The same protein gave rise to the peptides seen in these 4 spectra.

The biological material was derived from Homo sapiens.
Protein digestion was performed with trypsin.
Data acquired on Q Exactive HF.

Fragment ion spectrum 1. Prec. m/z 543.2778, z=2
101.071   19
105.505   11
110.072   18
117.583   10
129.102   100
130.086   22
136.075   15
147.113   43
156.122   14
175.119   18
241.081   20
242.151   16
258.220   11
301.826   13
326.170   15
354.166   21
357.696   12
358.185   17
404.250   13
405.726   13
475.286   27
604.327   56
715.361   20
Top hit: (-17.03)-QELQEAKEK
Confidence: 0.99
Fragment annotation:
Imm-Q	101.071
y(1)-H2O	129.102
y(1)-NH3	130.086
y(1)	147.113
b(2)	241.081
int LQ	242.151
a(3)	326.170
b(3)	354.166
y(6)-NH3++	358.185
y(3)	404.250
y(4)	475.286
y(5)	604.327
y(6)-NH3	715.361

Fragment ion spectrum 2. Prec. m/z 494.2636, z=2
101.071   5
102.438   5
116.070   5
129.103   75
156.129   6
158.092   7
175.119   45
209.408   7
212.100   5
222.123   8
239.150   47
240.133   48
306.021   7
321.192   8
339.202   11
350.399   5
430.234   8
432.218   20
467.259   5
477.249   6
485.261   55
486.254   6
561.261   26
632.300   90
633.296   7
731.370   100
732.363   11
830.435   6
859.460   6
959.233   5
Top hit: QKVAEQER
Confidence: 0.99
Fragment annotation:
a(1)	101.071
y(1)-NH3	158.092
y(1)	175.119
b(2)-H2O	239.150
b(2)-NH3	240.133
b(3)-NH3	339.202
y(7)++	430.234
y(3)	432.218
prec-H2O++	485.261
y(4)	561.261
y(5)	632.300
y(6)	731.370
y(7)	859.460

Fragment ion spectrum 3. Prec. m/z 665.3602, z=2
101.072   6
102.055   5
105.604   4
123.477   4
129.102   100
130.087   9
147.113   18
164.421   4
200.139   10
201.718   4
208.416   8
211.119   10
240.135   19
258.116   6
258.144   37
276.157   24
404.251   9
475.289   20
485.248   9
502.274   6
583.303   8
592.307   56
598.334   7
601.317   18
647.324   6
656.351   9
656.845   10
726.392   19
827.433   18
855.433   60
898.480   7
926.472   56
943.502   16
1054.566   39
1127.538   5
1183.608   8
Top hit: ARQELQEAKEK
Confidence: 0.99
Fragment annotation:
Imm-Q	101.072
Imm-E	102.055
y(1)-H2O	129.102
y(1)-NH3	130.087
y(1)	147.113
int AK	200.139
b(2)-NH3	211.119
y(2)-H2O	258.144
y(2)	276.157
y(3)	404.251
y(4)	475.289
b(4)	485.248
b(10)-H2O++	583.303
b(10)++	592.307
b(5)	598.334
prec-H2O++	656.351
prec-NH3++	656.845
b(6)	726.392
b(7)	855.433
a(8)	898.480
b(8)	926.472
b(9)	1054.566
b(10)	1183.608

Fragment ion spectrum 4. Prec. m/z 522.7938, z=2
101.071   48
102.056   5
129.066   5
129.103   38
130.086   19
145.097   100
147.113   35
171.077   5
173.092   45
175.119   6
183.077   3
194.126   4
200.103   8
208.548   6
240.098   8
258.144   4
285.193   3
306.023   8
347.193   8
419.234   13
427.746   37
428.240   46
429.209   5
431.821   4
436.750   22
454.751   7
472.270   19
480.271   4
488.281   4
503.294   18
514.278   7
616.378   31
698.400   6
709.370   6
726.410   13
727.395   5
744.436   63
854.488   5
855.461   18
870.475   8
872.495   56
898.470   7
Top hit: TAQQLRAEK
Confidence: 0.99
Fragment annotation:
Imm-Q	101.071
Imm-E	102.056
y(1)-H2O	129.103
y(1)-NH3	130.086
a(2)	145.097
y(1)	147.113
b(2)	173.092
int AQ	200.103
y(2)-H2O	258.144
y(3)	347.193
y(7)-H2O++	427.746
y(7)-NH3++	428.240
b(4)	429.209
y(7)++	436.750
y(8)++	472.270
y(4)	503.294
prec-NH3++	514.278
y(5)	616.378
b(6)	698.400
y(6)	744.436
y(7)-H2O	854.488
y(7)-NH3	855.461
a(8)	870.475
y(7)	872.495
b(8)	898.470

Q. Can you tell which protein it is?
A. Nuclear mitotic apparatus protein 1 (NUMA1, Q14980).